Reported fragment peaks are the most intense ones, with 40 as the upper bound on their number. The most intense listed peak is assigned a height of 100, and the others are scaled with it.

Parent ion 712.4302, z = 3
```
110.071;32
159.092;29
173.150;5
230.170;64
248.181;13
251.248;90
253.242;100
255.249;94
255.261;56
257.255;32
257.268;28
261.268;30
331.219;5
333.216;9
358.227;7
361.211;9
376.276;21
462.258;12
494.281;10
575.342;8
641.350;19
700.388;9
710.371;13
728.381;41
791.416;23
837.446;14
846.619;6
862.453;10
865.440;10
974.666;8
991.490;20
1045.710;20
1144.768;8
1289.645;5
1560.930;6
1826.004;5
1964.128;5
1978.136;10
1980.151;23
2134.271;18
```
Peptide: (tmt)-MTLTDAEVAQLK(tmt)K(tmt) (almost certain)
Theoretical neutral mass: 2134.2640 Da; Precursor error: +2.2 ppm; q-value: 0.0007; Source protein: L-lactate dehydrogenase (A0A3Q2GQM8); Protein's organism: Cyprinodon variegatus; Observed mass: 2134.269 Da; Order taken from the database: T4-D5, L11-K12
Explained peaks: 230.170 -> tag ion, 791.416 -> b5+, 376.276 -> y1+, 991.490 -> b7+, 1045.710 -> y5+, 462.258 -> b2+, 862.453 -> b6+, 333.216 -> a1+, 361.211 -> b1+, 1144.768 -> y6+, 575.342 -> b3+, 974.666 -> y4+, 846.619 -> y3+, 1560.930 -> y10+, 1289.645 -> b10+

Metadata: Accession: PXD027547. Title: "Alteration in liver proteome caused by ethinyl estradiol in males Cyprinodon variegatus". Taxonomy: Cyprinodon variegatus. The sample: run type: fraction series; material: liver; sex: male; TMT mix: 5 ethinyl estradiol 100 ng/L pools and 5 solvent control (DMSO) pools; time: 7 days exposure. Protein cleavage by trypsin. Instrument | LTQ Orbitrap Elite.